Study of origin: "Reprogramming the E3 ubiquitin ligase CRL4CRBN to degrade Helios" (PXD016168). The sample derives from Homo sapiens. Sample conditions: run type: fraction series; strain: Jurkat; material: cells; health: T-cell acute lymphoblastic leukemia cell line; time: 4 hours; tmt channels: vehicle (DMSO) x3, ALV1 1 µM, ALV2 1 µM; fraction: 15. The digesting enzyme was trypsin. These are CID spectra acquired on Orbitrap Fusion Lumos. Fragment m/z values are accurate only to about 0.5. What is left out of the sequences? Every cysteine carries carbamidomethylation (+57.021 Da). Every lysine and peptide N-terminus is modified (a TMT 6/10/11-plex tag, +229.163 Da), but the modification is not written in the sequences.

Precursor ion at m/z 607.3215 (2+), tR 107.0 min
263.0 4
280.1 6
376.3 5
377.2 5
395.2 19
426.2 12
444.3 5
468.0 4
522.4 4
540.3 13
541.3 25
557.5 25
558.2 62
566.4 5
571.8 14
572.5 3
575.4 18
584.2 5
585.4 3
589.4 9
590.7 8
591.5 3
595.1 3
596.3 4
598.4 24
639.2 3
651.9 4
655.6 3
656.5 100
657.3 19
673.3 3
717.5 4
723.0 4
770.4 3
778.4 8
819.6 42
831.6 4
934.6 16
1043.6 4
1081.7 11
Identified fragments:
263.0	y(2)-17
280.1	y(2)
395.2	y(3)
444.3	b(2)
540.3	y(4)-18
557.5	b(3)
558.2	y(4)
598.4	prec-18^2
639.2	y(5)-18
656.5	b(4)
657.3	y(5)
770.4	y(6)
819.6	b(5)
934.6	b(6)
1081.7	b(7)
Ranking:
1. TLLVYDM(ox)N (confidence 99%)
Mods: oxidation on M7
Formula: C51[13C]4H89N10[15N]O17S
Mass error: +1.8 ppm
Matched intensity: 68%
Backbone bonds with an ion: 6 of 7
Protein: THO complex subunit 7 (THOC7, Q6I9Y2)
Position in protein: 67-74
Species: Homo sapiens
Peptide ends: one end was not made by the enzyme